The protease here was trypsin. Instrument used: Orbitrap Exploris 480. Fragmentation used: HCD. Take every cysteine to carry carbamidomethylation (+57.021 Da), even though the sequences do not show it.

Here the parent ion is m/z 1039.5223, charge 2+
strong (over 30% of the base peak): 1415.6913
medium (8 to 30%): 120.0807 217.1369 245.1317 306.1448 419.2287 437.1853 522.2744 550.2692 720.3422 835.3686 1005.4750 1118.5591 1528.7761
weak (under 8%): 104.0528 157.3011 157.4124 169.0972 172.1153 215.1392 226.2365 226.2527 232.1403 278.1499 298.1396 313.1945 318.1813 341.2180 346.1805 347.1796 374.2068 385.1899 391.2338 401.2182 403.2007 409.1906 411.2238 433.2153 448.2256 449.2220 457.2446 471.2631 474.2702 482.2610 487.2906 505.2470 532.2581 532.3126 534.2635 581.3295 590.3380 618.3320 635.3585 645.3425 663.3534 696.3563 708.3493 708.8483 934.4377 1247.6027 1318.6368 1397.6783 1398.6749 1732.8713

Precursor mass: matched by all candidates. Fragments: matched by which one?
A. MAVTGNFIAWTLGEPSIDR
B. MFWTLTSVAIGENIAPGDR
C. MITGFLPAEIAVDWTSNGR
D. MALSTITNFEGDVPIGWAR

Pick C, MITGFLPAEIAVDWTSNGR. b and y ions that find a matching peak: 1 for A, 0 for B, 19 for C and 1 for D.

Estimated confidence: 99%
Annotation:
232.14 y2
433.22 y4
534.26 y5
720.34 y6
835.37 y7
934.44 y8
1005.48 y9
1118.56 y10
1247.60 y11
1318.64 y12
1415.69 y13
708.35 y13^2
1528.78 y14
245.13 b2
346.18 b3
403.20 b4
550.27 b5
663.35 b6
1732.87 b16
1397.68 y13-H2O
1398.67 y13-NH3
385.19 b4-H2O
532.26 b5-H2O
645.34 b6-H2O
217.14 a2
318.18 a3
522.27 a5
635.36 a6
169.10 internal PA
215.14 internal IT
298.14 internal PAE
306.14 internal TGF
411.22 internal LPAE
419.23 internal ITGF
482.26 internal PAEIA
581.33 internal PAEIAV
104.05 imm. M
120.08 imm. F
708.85 y13^2+i